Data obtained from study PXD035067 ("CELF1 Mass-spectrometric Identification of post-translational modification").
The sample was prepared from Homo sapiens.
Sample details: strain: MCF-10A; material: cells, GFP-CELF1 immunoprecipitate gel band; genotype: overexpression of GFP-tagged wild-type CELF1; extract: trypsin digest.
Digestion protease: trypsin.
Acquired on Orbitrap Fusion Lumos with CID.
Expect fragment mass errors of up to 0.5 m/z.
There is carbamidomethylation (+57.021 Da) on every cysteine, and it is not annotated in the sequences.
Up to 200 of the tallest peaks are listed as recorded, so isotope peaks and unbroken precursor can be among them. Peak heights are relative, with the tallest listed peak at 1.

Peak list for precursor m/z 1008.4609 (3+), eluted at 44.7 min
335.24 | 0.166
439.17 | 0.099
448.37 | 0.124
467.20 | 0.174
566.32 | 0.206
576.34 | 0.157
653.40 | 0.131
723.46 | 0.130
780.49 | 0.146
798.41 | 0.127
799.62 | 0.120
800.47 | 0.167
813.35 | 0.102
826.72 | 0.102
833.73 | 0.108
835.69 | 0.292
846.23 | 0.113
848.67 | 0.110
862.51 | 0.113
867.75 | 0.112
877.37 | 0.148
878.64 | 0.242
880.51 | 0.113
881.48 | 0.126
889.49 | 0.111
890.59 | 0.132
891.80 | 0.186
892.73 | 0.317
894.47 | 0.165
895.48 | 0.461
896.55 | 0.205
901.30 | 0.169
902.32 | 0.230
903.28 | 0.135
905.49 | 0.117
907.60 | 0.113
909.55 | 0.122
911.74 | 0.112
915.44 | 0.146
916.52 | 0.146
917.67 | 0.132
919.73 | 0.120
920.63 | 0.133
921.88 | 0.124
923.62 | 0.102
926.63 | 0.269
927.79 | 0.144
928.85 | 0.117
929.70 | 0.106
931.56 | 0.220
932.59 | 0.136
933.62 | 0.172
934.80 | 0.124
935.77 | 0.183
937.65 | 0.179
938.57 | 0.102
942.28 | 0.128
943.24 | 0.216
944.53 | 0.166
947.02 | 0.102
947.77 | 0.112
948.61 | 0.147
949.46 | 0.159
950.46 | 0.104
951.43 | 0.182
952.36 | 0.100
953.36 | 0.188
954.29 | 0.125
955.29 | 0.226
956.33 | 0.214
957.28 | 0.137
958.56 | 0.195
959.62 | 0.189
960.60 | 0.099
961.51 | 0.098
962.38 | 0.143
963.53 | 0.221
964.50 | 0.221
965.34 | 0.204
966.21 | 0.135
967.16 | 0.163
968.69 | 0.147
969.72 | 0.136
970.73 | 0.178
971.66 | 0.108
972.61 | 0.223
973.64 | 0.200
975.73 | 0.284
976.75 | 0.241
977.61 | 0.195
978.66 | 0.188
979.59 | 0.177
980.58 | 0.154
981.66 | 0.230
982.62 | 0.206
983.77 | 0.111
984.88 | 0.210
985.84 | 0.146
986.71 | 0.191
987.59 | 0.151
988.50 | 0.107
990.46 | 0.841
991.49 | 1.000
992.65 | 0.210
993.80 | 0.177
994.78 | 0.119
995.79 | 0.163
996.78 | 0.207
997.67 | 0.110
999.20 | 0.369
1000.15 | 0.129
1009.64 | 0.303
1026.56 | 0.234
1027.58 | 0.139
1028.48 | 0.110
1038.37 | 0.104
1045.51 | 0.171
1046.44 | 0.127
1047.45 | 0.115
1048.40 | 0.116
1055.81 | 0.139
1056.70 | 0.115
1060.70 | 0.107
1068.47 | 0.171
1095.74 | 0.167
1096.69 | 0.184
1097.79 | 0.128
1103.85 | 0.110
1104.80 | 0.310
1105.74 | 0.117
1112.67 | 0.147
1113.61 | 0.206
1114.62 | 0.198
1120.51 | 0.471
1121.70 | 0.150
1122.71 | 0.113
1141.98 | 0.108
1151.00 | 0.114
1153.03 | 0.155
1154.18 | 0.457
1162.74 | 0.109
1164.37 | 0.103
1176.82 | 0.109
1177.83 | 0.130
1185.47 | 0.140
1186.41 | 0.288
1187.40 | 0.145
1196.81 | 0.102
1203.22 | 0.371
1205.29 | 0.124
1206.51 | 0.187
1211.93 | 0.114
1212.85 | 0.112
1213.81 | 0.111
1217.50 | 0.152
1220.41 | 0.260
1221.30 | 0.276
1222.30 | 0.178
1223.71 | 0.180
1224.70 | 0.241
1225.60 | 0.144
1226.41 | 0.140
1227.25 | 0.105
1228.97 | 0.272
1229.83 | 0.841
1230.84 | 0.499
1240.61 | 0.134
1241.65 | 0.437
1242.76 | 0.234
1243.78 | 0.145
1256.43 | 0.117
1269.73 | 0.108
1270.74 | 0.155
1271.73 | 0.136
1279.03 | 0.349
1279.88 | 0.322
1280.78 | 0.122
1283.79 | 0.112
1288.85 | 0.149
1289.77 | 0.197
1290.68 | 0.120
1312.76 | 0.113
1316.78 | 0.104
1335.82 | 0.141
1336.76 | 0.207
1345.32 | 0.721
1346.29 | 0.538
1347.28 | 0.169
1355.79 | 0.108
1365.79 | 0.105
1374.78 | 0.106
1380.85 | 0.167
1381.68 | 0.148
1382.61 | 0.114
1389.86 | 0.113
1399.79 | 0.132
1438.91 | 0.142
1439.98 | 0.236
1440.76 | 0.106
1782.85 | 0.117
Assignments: 335.24 (y3 +GMK), 448.37 (y4 +I), 576.34 (y5 +Q), 723.46 (y6 +F), 780.49 (y7 +G), 894.47 (y8 +N), 1112.67 (y10 +AM[Oxidation]), 1240.61 (y11 +Q), 975.73 (y19++), 800.47 (b15++), 892.73 (b17++ +AI), 1151.00 (b22++), 1288.85 (b24++ +FQ), 1345.32 (b25++ +I)
Best candidate: CFGFVSFDNPASAQAAIQAM[Oxidation]NGFQIGMK, probability 0.90
Modifications: oxidation on M20
Matched intensity: 8%
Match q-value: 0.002
Order taken from the database: C1-N9, P10-A15, A16-I17, A19-M20, G26-K28